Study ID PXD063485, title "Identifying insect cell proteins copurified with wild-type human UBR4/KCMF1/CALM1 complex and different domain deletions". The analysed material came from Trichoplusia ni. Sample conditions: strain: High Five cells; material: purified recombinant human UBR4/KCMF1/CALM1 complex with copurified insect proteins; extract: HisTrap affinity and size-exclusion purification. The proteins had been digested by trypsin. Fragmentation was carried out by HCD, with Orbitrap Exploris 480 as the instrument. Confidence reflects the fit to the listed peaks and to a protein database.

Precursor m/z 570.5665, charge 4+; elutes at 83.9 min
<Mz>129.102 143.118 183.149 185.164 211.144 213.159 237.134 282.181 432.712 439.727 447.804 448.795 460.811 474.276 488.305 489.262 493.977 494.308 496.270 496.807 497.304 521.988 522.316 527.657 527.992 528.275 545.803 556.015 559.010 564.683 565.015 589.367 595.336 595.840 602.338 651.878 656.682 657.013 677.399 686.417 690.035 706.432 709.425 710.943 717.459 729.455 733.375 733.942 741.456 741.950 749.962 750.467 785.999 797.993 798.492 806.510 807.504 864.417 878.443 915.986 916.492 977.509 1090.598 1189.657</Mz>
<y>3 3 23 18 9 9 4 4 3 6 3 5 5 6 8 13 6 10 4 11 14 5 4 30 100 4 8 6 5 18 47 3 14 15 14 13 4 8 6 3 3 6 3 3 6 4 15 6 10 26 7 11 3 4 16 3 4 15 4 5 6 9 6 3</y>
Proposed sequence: VLVHNVRELEILMMQNRK[Carbamidomethyl] - 15%; VLVHNVRELEILMM[Carbamidomethyl]QNRK - 10%
Assignments, assuming the first:
185.164,a2
213.159,b2
432.712,y6^2+
474.276,y3
489.262,y7^2+
528.275,int. RELE
545.803,y8^2+
595.336,b10^2+
595.840,b10^2+ iso1
602.338,y4
651.878,b11^2+
656.682,y15^3+
657.013,y15^3+ iso1
733.375,y5
864.417,y6
915.986,y14^2+
916.492,y14^2+ iso1
977.509,y7
1090.598,y8
1189.657,b10